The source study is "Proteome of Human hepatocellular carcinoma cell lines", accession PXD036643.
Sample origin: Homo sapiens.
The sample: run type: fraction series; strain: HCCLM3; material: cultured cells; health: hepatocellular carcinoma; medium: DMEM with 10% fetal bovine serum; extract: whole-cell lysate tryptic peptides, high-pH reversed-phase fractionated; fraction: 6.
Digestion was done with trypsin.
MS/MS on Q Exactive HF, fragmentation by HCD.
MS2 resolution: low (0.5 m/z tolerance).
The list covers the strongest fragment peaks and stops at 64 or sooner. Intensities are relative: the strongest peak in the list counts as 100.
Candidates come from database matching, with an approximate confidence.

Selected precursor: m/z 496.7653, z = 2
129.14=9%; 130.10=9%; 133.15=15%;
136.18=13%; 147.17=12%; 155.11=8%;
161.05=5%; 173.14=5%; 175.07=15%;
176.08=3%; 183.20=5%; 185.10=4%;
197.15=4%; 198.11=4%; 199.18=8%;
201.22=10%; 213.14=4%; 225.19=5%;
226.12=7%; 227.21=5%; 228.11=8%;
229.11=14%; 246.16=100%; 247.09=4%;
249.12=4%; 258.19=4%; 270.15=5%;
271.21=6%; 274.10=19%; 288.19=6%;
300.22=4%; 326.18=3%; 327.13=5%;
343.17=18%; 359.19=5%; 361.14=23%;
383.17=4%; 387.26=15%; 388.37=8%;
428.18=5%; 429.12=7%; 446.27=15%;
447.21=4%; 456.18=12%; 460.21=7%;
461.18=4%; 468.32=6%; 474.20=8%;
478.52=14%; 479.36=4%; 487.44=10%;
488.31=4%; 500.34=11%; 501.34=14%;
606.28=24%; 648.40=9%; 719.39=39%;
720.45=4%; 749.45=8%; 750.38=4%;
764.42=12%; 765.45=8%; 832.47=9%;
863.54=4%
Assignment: C(cam)LLC(cam)SLVK
Reliability: 0.99
Chemical formula: C42H77N11O12S2 | Calculated monoisotopic mass: 991.5195 Da | Error: -3.4 ppm | Share of listed intensity explained: 45% | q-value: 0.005 | Taxon: Homo sapiens | Cleavage: one end was not made by the enzyme
Peaks accounted for: y2+ 246.16, y6+ 719.39, y5+ 606.28, b2+ 274.10, b3+ 387.26, a1+ 133.15, y4+ 446.27, y2-NH3+ 229.11, y1+ 147.17, y1-H2O+ 129.14, y7+ 832.47, y2-H2O+ 228.11, y4-H2O+ 428.18, y4+ 13C 447.21, y6+ 13C 720.45